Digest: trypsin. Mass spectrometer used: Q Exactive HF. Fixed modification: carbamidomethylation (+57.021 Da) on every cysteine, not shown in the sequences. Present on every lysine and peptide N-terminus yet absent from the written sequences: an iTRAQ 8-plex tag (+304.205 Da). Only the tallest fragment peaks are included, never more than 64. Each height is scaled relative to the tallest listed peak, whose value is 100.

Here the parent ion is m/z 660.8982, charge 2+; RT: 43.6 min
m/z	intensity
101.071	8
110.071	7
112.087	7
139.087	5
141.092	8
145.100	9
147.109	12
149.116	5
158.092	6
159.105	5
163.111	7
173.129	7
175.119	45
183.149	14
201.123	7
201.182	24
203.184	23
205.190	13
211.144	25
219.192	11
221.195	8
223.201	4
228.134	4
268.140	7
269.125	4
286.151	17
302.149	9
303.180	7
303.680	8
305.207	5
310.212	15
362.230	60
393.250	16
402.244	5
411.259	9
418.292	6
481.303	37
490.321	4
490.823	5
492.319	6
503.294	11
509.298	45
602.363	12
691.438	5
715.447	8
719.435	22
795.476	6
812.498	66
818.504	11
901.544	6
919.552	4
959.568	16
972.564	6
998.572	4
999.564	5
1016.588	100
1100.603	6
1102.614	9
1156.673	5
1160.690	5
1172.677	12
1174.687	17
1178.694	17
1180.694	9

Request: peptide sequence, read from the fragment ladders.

The precursor ion at m/z 660.8982 carries charge 2+, so its neutral mass is 1319.782 Da.

y ions in order from the C-terminus, measured from water plus a proton (19.018):
y1 175.119: +156.101 = R
y2 303.180: +128.061 = Q
y3 402.244: +99.064 = V
y4 503.294: +101.050 = T
y5 602.363: +99.069 = V
y6 715.447: +113.084 = L/I
y7 812.498: +97.051 = P
y8 959.568: +147.070 = F
Step from the final y ion to the whole peptide (MH+): 361.22 = G with the terminal +304.21

b series, N-terminal residue first, counted from a proton (1.007):
b1 362.230: +361.223 = G with the terminal +304.21
b2 509.298: +147.068 = F
b4 719.435: +210.137 = a gap that may be L/I + P (this step gives no order)
b5 818.504: +99.069 = V
b6 919.552: +101.048 = T
The whole peptide (MH+ - H2O) lies 383.23 above the last b ion, matching an unread stretch

It matches GFPLVTVQR, which is 1319.787 Da by calculation. Note that the steps do not separate L from I.

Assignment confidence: high, 99%
Interpreted peaks:
  101.071 imm Q
  112.087 imm R-17
  158.092 y1-17
  173.129 int VT-28
  175.119 y1
  183.149 int PL-28
  201.123 int VT
  211.144 int PL
  228.134 int VQ
  286.151 y2-17
  303.180 y2
  310.212 int PLV
  362.230 b1
  402.244 y3
  411.259 int PLVT
  481.303 a2
  503.294 y4
  509.298 b2
  602.363 y5
  715.447 y6
  719.435 b4
  795.476 y7-17
  812.498 y7
  818.504 b5
  901.544 b6-18
  919.552 b6
  959.568 y8